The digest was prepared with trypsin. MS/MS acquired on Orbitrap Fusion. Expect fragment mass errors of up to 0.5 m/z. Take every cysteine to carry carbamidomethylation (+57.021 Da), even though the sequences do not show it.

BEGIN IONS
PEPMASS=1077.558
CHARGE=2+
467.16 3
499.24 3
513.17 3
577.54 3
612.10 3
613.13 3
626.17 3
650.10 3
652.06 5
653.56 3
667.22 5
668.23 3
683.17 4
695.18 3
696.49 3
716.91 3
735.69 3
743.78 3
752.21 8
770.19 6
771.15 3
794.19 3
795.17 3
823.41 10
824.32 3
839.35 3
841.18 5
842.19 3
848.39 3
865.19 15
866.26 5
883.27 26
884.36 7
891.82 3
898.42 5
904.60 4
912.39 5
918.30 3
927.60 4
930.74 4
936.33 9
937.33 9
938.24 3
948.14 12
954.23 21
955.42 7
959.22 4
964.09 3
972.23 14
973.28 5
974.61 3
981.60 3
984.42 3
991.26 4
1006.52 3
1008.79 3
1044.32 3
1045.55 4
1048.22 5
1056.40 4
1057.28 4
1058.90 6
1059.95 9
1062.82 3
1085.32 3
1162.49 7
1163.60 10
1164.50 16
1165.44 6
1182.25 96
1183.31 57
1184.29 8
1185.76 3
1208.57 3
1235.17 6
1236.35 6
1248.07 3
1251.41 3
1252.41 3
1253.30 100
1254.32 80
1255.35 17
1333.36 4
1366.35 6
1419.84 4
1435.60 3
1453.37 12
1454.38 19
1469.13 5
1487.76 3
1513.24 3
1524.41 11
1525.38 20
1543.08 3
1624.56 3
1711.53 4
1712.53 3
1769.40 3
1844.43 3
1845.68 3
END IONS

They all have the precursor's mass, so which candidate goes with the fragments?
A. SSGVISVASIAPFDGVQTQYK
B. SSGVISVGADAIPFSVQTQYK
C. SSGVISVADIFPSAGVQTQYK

A

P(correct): 99%
Peak labels:
612.10 → b7-18
650.10 → y5-17
667.22 → y5
683.17 → b8-18
770.19 → b9-18
771.15 → b9-18 M+1
823.41 → y7
824.32 → y7 M+1
883.27 → b10-18
884.36 → b10-18 M+1
954.23 → b11-18
955.42 → b11-18 M+1
972.23 → b11
973.28 → b11 M+1
1085.32 → y9
1182.25 → y10
1183.31 → y10 M+1
1253.30 → y11
1254.32 → y11 M+1
1366.35 → y12
1453.37 → y13
1524.41 → y14